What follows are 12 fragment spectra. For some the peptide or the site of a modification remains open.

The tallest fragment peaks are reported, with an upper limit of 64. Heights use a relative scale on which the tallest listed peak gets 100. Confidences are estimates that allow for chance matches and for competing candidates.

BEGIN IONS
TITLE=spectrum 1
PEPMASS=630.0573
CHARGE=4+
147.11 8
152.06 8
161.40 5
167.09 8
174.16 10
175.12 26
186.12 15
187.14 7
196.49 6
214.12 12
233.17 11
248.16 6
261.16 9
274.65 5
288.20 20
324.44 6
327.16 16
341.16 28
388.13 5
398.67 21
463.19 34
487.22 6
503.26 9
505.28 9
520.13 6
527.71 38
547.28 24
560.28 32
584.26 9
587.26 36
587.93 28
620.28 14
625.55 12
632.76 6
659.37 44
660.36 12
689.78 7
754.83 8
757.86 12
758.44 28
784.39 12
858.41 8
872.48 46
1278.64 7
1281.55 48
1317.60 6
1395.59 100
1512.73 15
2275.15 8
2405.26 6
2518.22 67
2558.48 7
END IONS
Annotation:
175.12: y1
288.20: y2
659.37: y5
758.44: y6
872.48: y7
505.28: y8++
487.22: b4
341.16: b5++
398.67: b6++
463.19: b7++
527.71: b8++
584.26: b9++
1281.55: b10
1395.59: b11
754.83: b12++
587.26: b14+++
620.28: b15+++
632.76: b10-NH3++
689.78: b11-NH3++
625.55: parent-H2O++++
186.12: internal NV-CO
214.12: internal NV
Possible peptides:
1. RSQDH[Carbamidomethyl]DEEINNLHNVIEELR (70%)

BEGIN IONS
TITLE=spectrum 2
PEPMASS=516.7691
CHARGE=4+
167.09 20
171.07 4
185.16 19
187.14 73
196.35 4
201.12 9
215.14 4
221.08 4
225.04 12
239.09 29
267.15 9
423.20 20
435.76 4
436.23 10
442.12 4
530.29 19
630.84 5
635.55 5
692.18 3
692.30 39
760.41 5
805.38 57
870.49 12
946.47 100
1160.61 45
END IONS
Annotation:
760.41: y6
946.47: y8
530.29: y9++
1160.61: y10
423.20: b3
692.30: b6
805.38: b7
436.23: y7-H2O++
201.12: a2
187.14: internal TI-CO
215.14: internal TI
Possible peptides:
1. DIH[Carbamidomethyl]PGDLVTIGEC[Carbamidomethyl]RPLSK (30%)

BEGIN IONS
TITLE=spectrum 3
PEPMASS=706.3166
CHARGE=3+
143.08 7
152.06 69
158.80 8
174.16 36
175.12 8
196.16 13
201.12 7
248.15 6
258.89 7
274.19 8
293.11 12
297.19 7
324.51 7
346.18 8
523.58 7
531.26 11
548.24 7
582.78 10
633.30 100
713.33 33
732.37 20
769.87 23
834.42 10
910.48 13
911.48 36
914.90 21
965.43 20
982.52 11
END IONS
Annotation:
175.12: y1
346.18: y3
548.24: y5
582.78: y10++
713.33: y12++
769.87: y13++
914.90: b16++
Possible peptides:
1. STTC[Carbamidomethyl]EINFPTRFN[Deamidated]SDGNR (70%)
2. STTC[Carbamidomethyl]EIN[Deamidated]FPTRFNSDGNR (15%)
Same sequence; the site is what is uncertain.

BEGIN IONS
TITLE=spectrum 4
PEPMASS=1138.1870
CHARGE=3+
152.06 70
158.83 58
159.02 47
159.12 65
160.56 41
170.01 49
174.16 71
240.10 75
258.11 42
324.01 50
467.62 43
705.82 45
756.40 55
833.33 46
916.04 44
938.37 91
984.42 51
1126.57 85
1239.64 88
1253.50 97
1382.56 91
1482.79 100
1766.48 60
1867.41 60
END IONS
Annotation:
938.37: y8
1253.50: y11
1382.56: y12
1126.57: b9
1239.64: b10
240.10: internal AGE-H2O
258.11: internal AGE
Possible peptides:
1. LENLLREEELLEQAGEYESDLDSDDEETK isolated at M+1 (60%)

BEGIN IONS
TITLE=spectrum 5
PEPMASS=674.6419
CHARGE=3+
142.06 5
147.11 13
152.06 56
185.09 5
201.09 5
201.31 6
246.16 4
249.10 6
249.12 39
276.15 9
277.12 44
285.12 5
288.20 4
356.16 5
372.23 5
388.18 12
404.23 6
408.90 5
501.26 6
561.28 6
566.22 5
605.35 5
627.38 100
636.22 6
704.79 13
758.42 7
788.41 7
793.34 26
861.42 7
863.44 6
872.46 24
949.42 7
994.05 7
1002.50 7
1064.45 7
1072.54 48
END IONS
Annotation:
147.11: y1
276.15: y2
793.34: y6
949.42: y8
1064.45: y9
704.79: y12++
388.18: b4
501.26: b5
Possible peptides:
1. TSQALLPSC[Carbamidomethyl]N[Deamidated]GVWSDEEK (80%)

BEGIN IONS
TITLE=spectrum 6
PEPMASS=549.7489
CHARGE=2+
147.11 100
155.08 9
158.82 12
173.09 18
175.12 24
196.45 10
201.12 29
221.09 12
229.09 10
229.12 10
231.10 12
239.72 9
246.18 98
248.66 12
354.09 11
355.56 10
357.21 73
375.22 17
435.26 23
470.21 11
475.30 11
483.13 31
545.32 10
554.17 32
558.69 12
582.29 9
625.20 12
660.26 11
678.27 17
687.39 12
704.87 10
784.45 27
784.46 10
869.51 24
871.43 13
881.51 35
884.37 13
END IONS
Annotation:
147.11: y1
246.18: y2
375.22: y3
545.32: y5
354.09: b3
483.13: b4
554.17: b5
625.20: b6
357.21: y3-H2O
201.12: internal VE-CO
229.12: internal VE
Possible peptides:
1. EAEEAAVEVK with an aluminium ion in place of three protons (+23.958 Da); the site is not settled (90%)

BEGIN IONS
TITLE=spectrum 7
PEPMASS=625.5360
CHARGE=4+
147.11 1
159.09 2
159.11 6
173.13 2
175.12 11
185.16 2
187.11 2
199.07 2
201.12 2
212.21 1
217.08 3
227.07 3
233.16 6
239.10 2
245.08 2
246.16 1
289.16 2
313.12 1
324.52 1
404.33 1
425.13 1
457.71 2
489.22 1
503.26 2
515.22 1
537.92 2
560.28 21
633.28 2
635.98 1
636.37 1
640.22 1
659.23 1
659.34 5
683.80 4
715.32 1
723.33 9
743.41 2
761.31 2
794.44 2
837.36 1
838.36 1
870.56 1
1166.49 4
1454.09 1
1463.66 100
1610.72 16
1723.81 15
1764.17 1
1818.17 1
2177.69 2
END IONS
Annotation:
175.12: y1
457.71: y7++
515.22: y8++
1166.49: y9
633.28: y10++
683.80: y11++
1463.66: y12
1610.72: y13
1723.81: y14
245.08: b2
723.33: y12-H2O++
227.07: b2-H2O
217.08: a2
159.11: internal SV-CO
173.13: internal TV-CO
187.11: internal SV
201.12: internal TV
Possible peptides:
1. EDTDQSVLFPTVHDEHSDRDR isolated at M+1 (99%)

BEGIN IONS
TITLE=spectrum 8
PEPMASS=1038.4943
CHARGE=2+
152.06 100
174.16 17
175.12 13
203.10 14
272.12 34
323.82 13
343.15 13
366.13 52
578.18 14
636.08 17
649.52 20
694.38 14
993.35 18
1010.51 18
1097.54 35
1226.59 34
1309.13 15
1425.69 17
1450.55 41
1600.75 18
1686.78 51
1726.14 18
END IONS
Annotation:
175.12: y1
1010.51: y8
1097.54: y9
1226.59: y10
1425.69: y12
1686.78: y15
203.10: b2
272.12: b3-H2O
Possible peptides:
1. TTSVSSSAQESSTEIEYLR isolated at M+1 (90%)

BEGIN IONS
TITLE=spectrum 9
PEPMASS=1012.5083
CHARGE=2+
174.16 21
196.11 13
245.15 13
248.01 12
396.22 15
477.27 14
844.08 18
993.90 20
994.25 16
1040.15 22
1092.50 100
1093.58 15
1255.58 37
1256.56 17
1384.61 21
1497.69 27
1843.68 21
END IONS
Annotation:
1092.50: y10
1255.58: y11
1384.61: y12
1497.69: y13
396.22: b5-H2O
Possible peptides:
1. AASLALLEYPSLN[Deamidated]STTDEK (50%)

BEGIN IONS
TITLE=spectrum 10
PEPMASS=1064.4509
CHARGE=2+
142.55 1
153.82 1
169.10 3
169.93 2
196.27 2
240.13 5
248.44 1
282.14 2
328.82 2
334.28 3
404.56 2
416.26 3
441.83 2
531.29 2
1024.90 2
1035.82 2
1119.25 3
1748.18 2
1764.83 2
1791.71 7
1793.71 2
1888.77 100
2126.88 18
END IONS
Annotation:
416.26: y4
531.29: y5
1791.71: y16
1888.77: y17
169.10: b2
240.13: b3
282.14: internal PPS
Possible peptides:
1. PAAPPSSEENEEDEDDGAIR (90%)

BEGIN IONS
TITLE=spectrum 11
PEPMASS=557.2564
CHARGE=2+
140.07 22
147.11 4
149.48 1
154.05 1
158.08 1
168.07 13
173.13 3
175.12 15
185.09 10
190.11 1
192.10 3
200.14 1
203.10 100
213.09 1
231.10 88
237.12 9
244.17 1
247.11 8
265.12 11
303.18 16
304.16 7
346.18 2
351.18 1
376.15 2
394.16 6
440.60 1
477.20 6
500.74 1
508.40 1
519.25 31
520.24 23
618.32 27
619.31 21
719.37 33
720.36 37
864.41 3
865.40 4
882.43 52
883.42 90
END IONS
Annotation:
175.12: y1
304.16: y2
520.24: y4
619.31: y5
720.36: y6
883.42: y7
231.10: b2
394.16: b3
865.40: y7-H2O
213.09: b2-H2O
376.15: b3-H2O
477.20: b4-H2O
203.10: a2
237.12: internal YT-CO
247.11: internal YT-H2O
265.12: internal YT
Possible peptides:
1. TEYTVSEQ[Deamidated]R (95%)

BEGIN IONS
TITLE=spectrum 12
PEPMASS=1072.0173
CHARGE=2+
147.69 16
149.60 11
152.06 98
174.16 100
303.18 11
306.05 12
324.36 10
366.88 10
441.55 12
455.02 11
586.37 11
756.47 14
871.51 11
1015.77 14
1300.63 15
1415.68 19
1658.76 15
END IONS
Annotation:
303.18: y2
586.37: y5
756.47: y7
1300.63: y12
1415.68: y13
1658.76: y15
Possible peptides:
1. VSGQLNEDADENN[Deamidated]GLLAVQR (85%)

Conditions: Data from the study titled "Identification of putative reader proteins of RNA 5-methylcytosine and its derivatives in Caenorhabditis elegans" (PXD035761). Organism(s): Caenorhabditis elegans. Enzyme: trypsin. Recorded on Q Exactive. Fragment m/z values are singly charged equivalents where a charge could be assigned, and as recorded otherwise.